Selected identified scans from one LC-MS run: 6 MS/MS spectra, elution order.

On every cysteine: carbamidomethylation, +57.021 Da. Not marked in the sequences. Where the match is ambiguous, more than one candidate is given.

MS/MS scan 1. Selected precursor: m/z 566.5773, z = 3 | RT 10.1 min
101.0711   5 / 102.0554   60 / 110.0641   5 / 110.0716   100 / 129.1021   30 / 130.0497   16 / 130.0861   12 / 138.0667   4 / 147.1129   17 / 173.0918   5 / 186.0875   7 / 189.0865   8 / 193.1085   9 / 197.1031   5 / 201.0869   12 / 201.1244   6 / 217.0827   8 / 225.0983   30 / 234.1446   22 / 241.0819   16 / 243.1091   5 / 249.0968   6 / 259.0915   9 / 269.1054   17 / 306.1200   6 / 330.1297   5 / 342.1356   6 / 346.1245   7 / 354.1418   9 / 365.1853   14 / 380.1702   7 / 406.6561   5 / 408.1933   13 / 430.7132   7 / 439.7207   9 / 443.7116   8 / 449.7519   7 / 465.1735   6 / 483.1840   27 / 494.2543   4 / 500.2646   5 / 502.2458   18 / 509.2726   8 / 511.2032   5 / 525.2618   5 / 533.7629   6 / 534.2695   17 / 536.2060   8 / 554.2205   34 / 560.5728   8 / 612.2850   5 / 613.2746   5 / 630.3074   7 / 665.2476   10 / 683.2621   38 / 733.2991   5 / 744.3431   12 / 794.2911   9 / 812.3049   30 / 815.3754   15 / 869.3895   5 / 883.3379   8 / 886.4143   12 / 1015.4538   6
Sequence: HSEEAEEAANQHMSK (confident)
Calculated monoisotopic mass: 1696.7111 Da; Mass error: -0.6 ppm; Intensity explained: 84%
Marked peaks:
101.0711   5 imm(Q) / 102.0554   60 imm(E) / 110.0641   5 ? / 110.0716   100 imm(H) / 129.1021   30 y1-H2O / 130.0497   16 ? / 130.0861   12 y1-NH3 / 138.0667   4 ? / 147.1129   17 y1 / 173.0918   5 int EA-CO / 186.0875   7 int AN / 189.0865   8 int SE-CO / 193.1085   9 ? / 197.1031   5 a2 / 201.0869   12 int EA / 201.1244   6 ? / 217.0827   8 int SE / 225.0983   30 b2 / 234.1446   22 y2 / 241.0819   16 int EE-H2O / 243.1091   5 y4-NH3 2+ / 249.0968   6 ? / 259.0915   9 int EE / 269.1054   17 int HM / 306.1200   6 ? / 330.1297   5 int EEA / 342.1356   6 b6 2+ / 346.1245   7 int SEE / 354.1418   9 b3 / 365.1853   14 y3 / 380.1702   7 int NQH / 406.6561   5 b7 2+ / 408.1933   13 y7 2+ / 430.7132   7 ? / 439.7207   9 ? / 443.7116   8 y8 2+ / 449.7519   7 ? / 465.1735   6 b4-H2O / 483.1840   27 b4 / 494.2543   4 ? / 500.2646   5 ? / 502.2458   18 y4 / 509.2726   8 ? / 511.2032   5 ? / 525.2618   5 ? / 533.7629   6 ? / 534.2695   17 ? / 536.2060   8 b5-H2O / 554.2205   34 b5 / 560.5728   8 precursor-H2O 3+ / 612.2850   5 y5-H2O / 613.2746   5 y5-NH3 / 630.3074   7 y5 / 665.2476   10 b6-H2O / 683.2621   38 b6 / 733.2991   5 ? / 744.3431   12 y6 / 794.2911   9 b7-H2O / 812.3049   30 b7 / 815.3754   15 y7 / 869.3895   5 y8-NH3 / 883.3379   8 b8 / 886.4143   12 y8 / 1015.4538   6 y9

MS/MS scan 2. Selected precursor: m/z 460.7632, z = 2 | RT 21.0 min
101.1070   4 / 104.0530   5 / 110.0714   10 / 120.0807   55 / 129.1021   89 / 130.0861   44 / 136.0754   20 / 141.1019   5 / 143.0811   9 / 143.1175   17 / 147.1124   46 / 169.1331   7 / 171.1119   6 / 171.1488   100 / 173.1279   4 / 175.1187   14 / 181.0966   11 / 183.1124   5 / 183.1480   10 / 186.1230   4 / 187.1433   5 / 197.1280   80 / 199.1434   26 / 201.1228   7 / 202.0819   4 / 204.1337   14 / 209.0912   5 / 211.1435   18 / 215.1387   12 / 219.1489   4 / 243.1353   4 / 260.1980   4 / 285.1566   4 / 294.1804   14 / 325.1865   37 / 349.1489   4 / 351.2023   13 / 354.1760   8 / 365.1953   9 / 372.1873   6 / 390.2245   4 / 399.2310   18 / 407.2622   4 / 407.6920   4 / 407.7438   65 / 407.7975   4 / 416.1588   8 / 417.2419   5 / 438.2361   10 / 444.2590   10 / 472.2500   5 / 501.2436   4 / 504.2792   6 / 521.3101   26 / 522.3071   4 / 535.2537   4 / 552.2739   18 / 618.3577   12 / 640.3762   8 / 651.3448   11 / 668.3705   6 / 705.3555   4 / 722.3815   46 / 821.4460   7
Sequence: VVAVNSFGK (confident)
Calculated monoisotopic mass: 919.5127 Da; Mass error: -0.9 ppm; Intensity explained: 49%; Protein: Titin-like (B5RIA0)
Marked peaks:
101.1070   4 imm(K) / 104.0530   5 ? / 110.0714   10 ? / 120.0807   55 imm(F) / 129.1021   89 y1-H2O / 130.0861   44 y1-NH3 / 136.0754   20 ? / 141.1019   5 ? / 143.0811   9 ? / 143.1175   17 ? / 147.1124   46 y1 / 169.1331   7 ? / 171.1119   6 ? / 171.1488   100 a2 / 173.1279   4 ? / 175.1187   14 ? / 181.0966   11 ? / 183.1124   5 ? / 183.1480   10 ? / 186.1230   4 y2-H2O / 187.1433   5 ? / 197.1280   80 ? / 199.1434   26 b2 / 201.1228   7 ? / 202.0819   4 ? / 204.1337   14 y2 / 209.0912   5 ? / 211.1435   18 ? / 215.1387   12 ? / 219.1489   4 ? / 243.1353   4 ? / 260.1980   4 ? / 285.1566   4 int AVN / 294.1804   14 ? / 325.1865   37 ? / 349.1489   4 int NSF / 351.2023   13 y3 / 354.1760   8 ? / 365.1953   9 ? / 372.1873   6 int AVNS / 390.2245   4 ? / 399.2310   18 ? / 407.2622   4 ? / 407.6920   4 ? / 407.7438   65 ? / 407.7975   4 ? / 416.1588   8 ? / 417.2419   5 ? / 438.2361   10 y4 / 444.2590   10 ? / 472.2500   5 ? / 501.2436   4 ? / 504.2792   6 ? / 521.3101   26 ? / 522.3071   4 ? / 535.2537   4 y5-NH3 / 552.2739   18 y5 / 618.3577   12 ? / 640.3762   8 ? / 651.3448   11 y6 / 668.3705   6 ? / 705.3555   4 y7-NH3 / 722.3815   46 y7 / 821.4460   7 y8

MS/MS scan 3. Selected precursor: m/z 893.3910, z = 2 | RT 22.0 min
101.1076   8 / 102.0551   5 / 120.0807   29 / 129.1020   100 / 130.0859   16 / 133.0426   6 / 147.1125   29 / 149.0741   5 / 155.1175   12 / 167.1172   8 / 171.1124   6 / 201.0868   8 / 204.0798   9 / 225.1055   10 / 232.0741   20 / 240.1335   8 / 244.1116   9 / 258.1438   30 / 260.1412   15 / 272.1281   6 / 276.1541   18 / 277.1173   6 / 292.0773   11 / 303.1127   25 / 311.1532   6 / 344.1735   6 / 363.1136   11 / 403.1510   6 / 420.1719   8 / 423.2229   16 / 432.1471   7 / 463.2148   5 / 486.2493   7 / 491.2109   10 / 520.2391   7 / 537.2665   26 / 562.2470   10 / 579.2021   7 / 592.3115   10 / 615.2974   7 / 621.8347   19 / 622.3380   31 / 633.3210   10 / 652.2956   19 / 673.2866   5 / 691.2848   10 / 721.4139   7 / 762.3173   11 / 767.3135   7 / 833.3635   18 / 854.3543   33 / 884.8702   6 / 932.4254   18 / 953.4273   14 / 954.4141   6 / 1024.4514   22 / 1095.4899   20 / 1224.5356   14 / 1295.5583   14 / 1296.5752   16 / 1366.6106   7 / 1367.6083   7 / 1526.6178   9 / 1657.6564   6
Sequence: KMCAAEAAVSDDNFEK (confident)
Calculated monoisotopic mass: 1784.7709 Da; Mass error: -2.0 ppm; Intensity explained: 78%; Protein: Albumin 2 (alb2, Q03156)
Marked peaks:
101.1076   8 a1 / 102.0551   5 imm(E) / 120.0807   29 imm(F) / 129.1020   100 y1-H2O / 130.0859   16 y1-NH3 / 133.0426   6 imm(C(cam)) / 147.1125   29 y1 / 149.0741   5 ? / 155.1175   12 ? / 167.1172   8 ? / 171.1124   6 int AV / 201.0868   8 int AE / 204.0798   9 int CA-CO / 225.1055   10 ? / 232.0741   20 int CA / 240.1335   8 ? / 244.1116   9 ? / 258.1438   30 y2-H2O / 260.1412   15 b2 / 272.1281   6 ? / 276.1541   18 y2 / 277.1173   6 int FE / 292.0773   11 int MC / 303.1127   25 int CAA / 311.1532   6 ? / 344.1735   6 ? / 363.1136   11 int MCA / 403.1510   6 b3-NH3 / 420.1719   8 b3 / 423.2229   16 y3 / 432.1471   7 ? / 463.2148   5 a4 / 486.2493   7 ? / 491.2109   10 b4 / 520.2391   7 y4-NH3 / 537.2665   26 y4 / 562.2470   10 b5 / 579.2021   7 ? / 592.3115   10 ? / 615.2974   7 ? / 621.8347   19 ? / 622.3380   31 ? / 633.3210   10 ? / 652.2956   19 y5 / 673.2866   5 b6-H2O / 691.2848   10 b6 / 721.4139   7 ? / 762.3173   11 b7 / 767.3135   7 y6 / 833.3635   18 b8 / 854.3543   33 y7 / 884.8702   6 precursor-NH3 2+ / 932.4254   18 b9 / 953.4273   14 y8 / 954.4141   6 ? / 1024.4514   22 y9 / 1095.4899   20 y10 / 1224.5356   14 y11 / 1295.5583   14 y12 / 1296.5752   16 ? / 1366.6106   7 y13 / 1367.6083   7 y13 13C / 1526.6178   9 y14 / 1657.6564   6 y15

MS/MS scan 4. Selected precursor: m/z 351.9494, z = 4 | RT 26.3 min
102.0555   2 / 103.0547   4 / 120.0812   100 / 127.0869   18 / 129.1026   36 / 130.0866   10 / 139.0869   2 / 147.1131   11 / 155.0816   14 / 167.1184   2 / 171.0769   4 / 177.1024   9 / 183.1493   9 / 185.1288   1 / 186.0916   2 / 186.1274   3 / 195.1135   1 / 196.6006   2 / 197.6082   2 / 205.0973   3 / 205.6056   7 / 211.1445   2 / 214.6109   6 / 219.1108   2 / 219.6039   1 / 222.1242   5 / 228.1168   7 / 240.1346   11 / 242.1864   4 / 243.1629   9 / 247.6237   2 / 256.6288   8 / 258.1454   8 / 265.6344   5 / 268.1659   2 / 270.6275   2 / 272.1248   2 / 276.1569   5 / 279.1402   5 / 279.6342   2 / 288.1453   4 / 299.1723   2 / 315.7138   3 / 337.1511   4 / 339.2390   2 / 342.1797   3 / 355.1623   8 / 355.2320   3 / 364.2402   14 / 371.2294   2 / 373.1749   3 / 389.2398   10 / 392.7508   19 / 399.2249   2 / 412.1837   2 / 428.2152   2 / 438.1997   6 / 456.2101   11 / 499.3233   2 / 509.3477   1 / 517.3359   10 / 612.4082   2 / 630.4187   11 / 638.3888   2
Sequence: EKDTFGPLKLEK (confident)
Calculated monoisotopic mass: 1403.7660 Da; Mass error: +1.7 ppm; Intensity explained: 78%; Protein: Complement C4 (LOC106573398, A0ABM3EVL7)
Marked peaks:
102.0555   2 a1 / 103.0547   4 ? / 120.0812   100 imm(F) / 127.0869   18 int GP-CO / 129.1026   36 y1-H2O / 130.0866   10 y1-NH3 / 139.0869   2 ? / 147.1131   11 y1 / 155.0816   14 int GP / 167.1184   2 ? / 171.0769   4 ? / 177.1024   9 int FG-CO / 183.1493   9 int PL-CO / 185.1288   1 ? / 186.0916   2 ? / 186.1274   3 ? / 195.1135   1 ? / 196.6006   2 ? / 197.6082   2 ? / 205.0973   3 int FG / 205.6056   7 ? / 211.1445   2 int PL / 214.6109   6 ? / 219.1108   2 ? / 219.6039   1 ? / 222.1242   5 ? / 228.1168   7 ? / 240.1346   11 b2-H2O / 242.1864   4 int LK / 243.1629   9 y6 3+ / 247.6237   2 ? / 256.6288   8 ? / 258.1454   8 b2 / 265.6344   5 ? / 268.1659   2 int GPL / 270.6275   2 ? / 272.1248   2 ? / 276.1569   5 y2 / 279.1402   5 ? / 279.6342   2 ? / 288.1453   4 ? / 299.1723   2 ? / 315.7138   3 y5 2+ / 337.1511   4 ? / 339.2390   2 int PLK / 342.1797   3 ? / 355.1623   8 b3-H2O / 355.2320   3 y6-H2O 2+ / 364.2402   14 y6 2+ / 371.2294   2 y3-H2O / 373.1749   3 b3 / 389.2398   10 y3 / 392.7508   19 y7 2+ / 399.2249   2 ? / 412.1837   2 ? / 428.2152   2 ? / 438.1997   6 ? / 456.2101   11 b4-H2O / 499.3233   2 y4-H2O / 509.3477   1 ? / 517.3359   10 y4 / 612.4082   2 y5-H2O / 630.4187   11 y5 / 638.3888   2 ?

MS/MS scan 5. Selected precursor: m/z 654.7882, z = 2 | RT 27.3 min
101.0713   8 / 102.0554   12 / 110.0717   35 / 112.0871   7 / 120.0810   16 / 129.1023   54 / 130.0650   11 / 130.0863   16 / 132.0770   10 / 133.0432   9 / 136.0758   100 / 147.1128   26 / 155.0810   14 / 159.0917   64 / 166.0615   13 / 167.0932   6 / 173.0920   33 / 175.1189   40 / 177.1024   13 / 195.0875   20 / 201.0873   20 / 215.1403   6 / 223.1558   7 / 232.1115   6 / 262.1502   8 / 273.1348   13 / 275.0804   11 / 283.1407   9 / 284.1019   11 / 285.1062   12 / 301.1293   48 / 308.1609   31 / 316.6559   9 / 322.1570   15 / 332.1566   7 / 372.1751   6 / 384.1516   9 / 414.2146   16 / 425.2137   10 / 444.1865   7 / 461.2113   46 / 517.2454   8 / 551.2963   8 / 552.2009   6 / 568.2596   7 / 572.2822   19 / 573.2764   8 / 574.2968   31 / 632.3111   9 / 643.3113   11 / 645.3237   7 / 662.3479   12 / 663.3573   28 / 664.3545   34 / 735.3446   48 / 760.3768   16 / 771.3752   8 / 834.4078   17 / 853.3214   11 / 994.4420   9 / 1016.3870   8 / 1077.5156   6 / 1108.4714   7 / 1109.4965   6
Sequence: AENCVYFYSR (confident)
Calculated monoisotopic mass: 1307.5605 Da; Mass error: +1.0 ppm; Intensity explained: 31%
Marked peaks:
101.0713   8 ? / 102.0554   12 imm(E) / 110.0717   35 ? / 112.0871   7 imm(R-NH3) / 120.0810   16 imm(F) / 129.1023   54 ? / 130.0650   11 ? / 130.0863   16 ? / 132.0770   10 ? / 133.0432   9 imm(C(cam)) / 136.0758   100 imm(Y) / 147.1128   26 ? / 155.0810   14 ? / 159.0917   64 ? / 166.0615   13 ? / 167.0932   6 ? / 173.0920   33 a2 / 175.1189   40 y1 / 177.1024   13 ? / 195.0875   20 ? / 201.0873   20 b2 / 215.1403   6 ? / 223.1558   7 ? / 232.1115   6 ? / 262.1502   8 y2 / 273.1348   13 ? / 275.0804   11 ? / 283.1407   9 ? / 284.1019   11 ? / 285.1062   12 ? / 301.1293   48 ? / 308.1609   31 ? / 316.6559   9 ? / 322.1570   15 ? / 332.1566   7 ? / 372.1751   6 ? / 384.1516   9 ? / 414.2146   16 ? / 425.2137   10 y3 / 444.1865   7 ? / 461.2113   46 ? / 517.2454   8 ? / 551.2963   8 ? / 552.2009   6 ? / 568.2596   7 ? / 572.2822   19 y4 / 573.2764   8 ? / 574.2968   31 ? / 632.3111   9 ? / 643.3113   11 ? / 645.3237   7 ? / 662.3479   12 ? / 663.3573   28 ? / 664.3545   34 ? / 735.3446   48 y5 / 760.3768   16 ? / 771.3752   8 ? / 834.4078   17 y6 / 853.3214   11 ? / 994.4420   9 y7 / 1016.3870   8 ? / 1077.5156   6 ? / 1108.4714   7 ? / 1109.4965   6 ?

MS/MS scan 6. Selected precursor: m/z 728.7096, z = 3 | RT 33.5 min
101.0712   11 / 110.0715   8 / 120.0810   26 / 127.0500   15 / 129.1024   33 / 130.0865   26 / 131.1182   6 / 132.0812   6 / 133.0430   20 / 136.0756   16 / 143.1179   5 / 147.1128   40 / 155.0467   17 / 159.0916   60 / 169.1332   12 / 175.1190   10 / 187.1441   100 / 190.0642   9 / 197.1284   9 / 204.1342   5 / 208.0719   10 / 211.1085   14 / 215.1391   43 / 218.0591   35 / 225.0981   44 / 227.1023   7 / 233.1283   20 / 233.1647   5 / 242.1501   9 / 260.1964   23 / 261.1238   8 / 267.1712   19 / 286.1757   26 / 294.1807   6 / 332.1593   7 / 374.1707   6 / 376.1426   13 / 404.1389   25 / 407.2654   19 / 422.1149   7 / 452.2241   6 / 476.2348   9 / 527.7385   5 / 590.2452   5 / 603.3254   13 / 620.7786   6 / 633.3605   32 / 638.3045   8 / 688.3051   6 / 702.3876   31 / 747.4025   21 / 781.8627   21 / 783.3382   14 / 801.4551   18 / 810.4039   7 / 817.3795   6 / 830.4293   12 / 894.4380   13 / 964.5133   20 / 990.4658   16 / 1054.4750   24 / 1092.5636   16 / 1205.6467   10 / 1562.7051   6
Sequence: SHSGGKNDPVLQYVVNNSLR (fairly confident)
Calculated monoisotopic mass: 2183.1083 Da; Mass error: -0.6 ppm; Intensity explained: 19%
Marked peaks:
101.0712   11 imm(Q) / 110.0715   8 imm(H) / 120.0810   26 ? / 127.0500   15 ? / 129.1024   33 ? / 130.0865   26 ? / 131.1182   6 ? / 132.0812   6 ? / 133.0430   20 ? / 136.0756   16 imm(Y) / 143.1179   5 ? / 147.1128   40 ? / 155.0467   17 ? / 159.0916   60 ? / 169.1332   12 ? / 175.1190   10 y1 / 187.1441   100 ? / 190.0642   9 ? / 197.1284   9 ? / 204.1342   5 ? / 208.0719   10 ? / 211.1085   14 ? / 215.1391   43 ? / 218.0591   35 ? / 225.0981   44 b2 / 227.1023   7 ? / 233.1283   20 ? / 233.1647   5 ? / 242.1501   9 ? / 260.1964   23 ? / 261.1238   8 ? / 267.1712   19 ? / 286.1757   26 ? / 294.1807   6 ? / 332.1593   7 ? / 374.1707   6 ? / 376.1426   13 ? / 404.1389   25 ? / 407.2654   19 ? / 422.1149   7 ? / 452.2241   6 ? / 476.2348   9 ? / 527.7385   5 ? / 590.2452   5 ? / 603.3254   13 y5 / 620.7786   6 ? / 633.3605   32 ? / 638.3045   8 ? / 688.3051   6 ? / 702.3876   31 y6 / 747.4025   21 ? / 781.8627   21 ? / 783.3382   14 b8 / 801.4551   18 y7 / 810.4039   7 ? / 817.3795   6 ? / 830.4293   12 ? / 894.4380   13 ? / 964.5133   20 y8 / 990.4658   16 ? / 1054.4750   24 ? / 1092.5636   16 precursor 2+ / 1205.6467   10 y10 / 1562.7051   6 ?
Another precursor seems to contribute: CGWCM(+15.99)NPEFLK/2 at m/z 729.30, with y1 at 147.1128, b2 at 218.0591, y2 at 260.1964, b3 at 404.1389, y3 at 407.2654, y5 at 633.3605, y6 at 747.4025, y7 at 894.4380, y8 at 1054.4750

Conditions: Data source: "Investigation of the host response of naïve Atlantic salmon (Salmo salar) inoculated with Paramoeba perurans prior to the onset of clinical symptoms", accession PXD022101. The sample analysed here came from Salmo salar. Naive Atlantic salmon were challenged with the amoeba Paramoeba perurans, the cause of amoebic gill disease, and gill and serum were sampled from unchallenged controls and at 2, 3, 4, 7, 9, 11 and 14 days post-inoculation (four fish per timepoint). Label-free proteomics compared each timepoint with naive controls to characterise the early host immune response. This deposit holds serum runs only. The sample: material: blood serum. Digestion of the proteins employed trypsin. How were the spectra acquired? On Q Exactive, using HCD.